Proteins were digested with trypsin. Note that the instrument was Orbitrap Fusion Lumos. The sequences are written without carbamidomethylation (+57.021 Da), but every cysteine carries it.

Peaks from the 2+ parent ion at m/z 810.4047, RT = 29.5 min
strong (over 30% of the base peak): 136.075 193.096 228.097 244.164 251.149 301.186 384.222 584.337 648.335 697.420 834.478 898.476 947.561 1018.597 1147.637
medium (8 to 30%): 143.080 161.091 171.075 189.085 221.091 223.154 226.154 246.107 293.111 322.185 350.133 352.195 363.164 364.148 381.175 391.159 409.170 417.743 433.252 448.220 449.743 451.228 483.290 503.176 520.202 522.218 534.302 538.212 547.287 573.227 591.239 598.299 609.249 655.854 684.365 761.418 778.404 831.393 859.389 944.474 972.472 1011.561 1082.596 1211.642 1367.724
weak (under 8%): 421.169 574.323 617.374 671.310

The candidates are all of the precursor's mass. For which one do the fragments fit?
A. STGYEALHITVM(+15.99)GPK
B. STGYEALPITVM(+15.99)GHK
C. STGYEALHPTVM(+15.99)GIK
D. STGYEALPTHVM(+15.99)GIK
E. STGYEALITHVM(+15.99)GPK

A, which is STGYEALHITVM(+15.99)GPK.

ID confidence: confident, 99%
Fragment matches: 244.164 = y2; 301.186 = y3; 448.220 = y4; 547.287 = y5; 648.335 = y6; 761.418 = y7; 898.476 = y8; 449.743 = y8++; 1011.561 = y9; 1082.596 = y10; 1211.642 = y11; 189.085 = b2; 246.107 = b3; 409.170 = b4; 538.212 = b5; 609.249 = b6; 859.389 = b8; 972.472 = b9; 226.154 = y2-H2O; 384.222 = y4-CH4SO; 483.290 = y5-CH4SO; 584.337 = y6-CH4SO; 697.420 = y7-CH4SO; 834.478 = y8-CH4SO; 417.743 = y8-CH4SO++; 947.561 = y9-CH4SO; 1018.597 = y10-CH4SO; 1147.637 = y11-CH4SO; 1367.724 = y13-CH4SO; 171.075 = b2-H2O; 228.097 = b3-H2O; 391.159 = b4-H2O; 520.202 = b5-H2O; 591.239 = b6-H2O; 161.091 = a2; 381.175 = a4; 831.393 = a8; 944.474 = a9; 778.404 = parent-CH4SO++; 193.096 = int(GY-CO); 221.091 = int(GY); 223.154 = int(LH-CO); 251.149 = int(LH); 293.111 = int(YE); 322.185 = int(ALH); 350.133 = int(GYE); 352.195 = int(HIT); 364.148 = int(YEA); 421.169 = int(GYEA); 451.228 = int(EALH); 136.075 = immonium Y